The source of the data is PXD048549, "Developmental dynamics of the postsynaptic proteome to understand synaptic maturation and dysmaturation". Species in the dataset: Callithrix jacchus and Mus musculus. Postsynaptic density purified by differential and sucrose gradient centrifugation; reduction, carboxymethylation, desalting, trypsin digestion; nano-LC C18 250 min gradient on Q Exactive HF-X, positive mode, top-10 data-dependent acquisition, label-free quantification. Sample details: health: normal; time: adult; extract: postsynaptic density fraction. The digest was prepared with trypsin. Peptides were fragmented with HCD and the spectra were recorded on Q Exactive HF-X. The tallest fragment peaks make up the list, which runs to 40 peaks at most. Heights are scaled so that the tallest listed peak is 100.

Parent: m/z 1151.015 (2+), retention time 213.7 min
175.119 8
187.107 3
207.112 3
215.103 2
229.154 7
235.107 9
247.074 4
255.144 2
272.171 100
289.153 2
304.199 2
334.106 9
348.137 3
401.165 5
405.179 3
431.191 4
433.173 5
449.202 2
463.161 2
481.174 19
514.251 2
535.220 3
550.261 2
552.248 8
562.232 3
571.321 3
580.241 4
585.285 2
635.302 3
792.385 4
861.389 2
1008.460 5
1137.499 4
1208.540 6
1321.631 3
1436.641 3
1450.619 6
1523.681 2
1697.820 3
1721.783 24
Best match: FSMDVPTSDLAETDEIYDPR (99%)
PTMs: none; Explained intensity: 86%; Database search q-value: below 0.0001; From protein: Ankyrin-2 isoform 1 (ANK2, U3FYB0); Residues: 2915-2934; Precursor neutral mass: 2300.015 Da; Residues the ladder does not order: F1-S2, M3-D4, P6-T7, T13-D14, E15-I16, Y17-D18
Annotated peaks:
* 175.12 = y1
* 187.11 = int DV-CO
* 207.11 = a2
* 215.10 = int DV
* 235.11 = b2
* 247.07 = int MD
* 255.14 = y2-NH3
* 272.17 = y2
* 334.11 = int SMD
* 348.14 = b3-H2O
* 401.17 = int PTSD
* 433.17 = int SMDV
* 463.16 = b4-H2O
* 481.17 = b4
* 514.25 = int PTSDL
* 550.26 = y4
* 552.25 = a5
* 562.23 = b5-H2O
* 580.24 = b5
* 585.29 = int PTSDLA
* 792.39 = y6
* 861.39 = y15²⁺
* 1008.46 = y8
* 1137.50 = y9
* 1208.54 = y10
* 1321.63 = y11
* 1436.64 = y12
* 1523.68 = y13
* 1721.78 = y15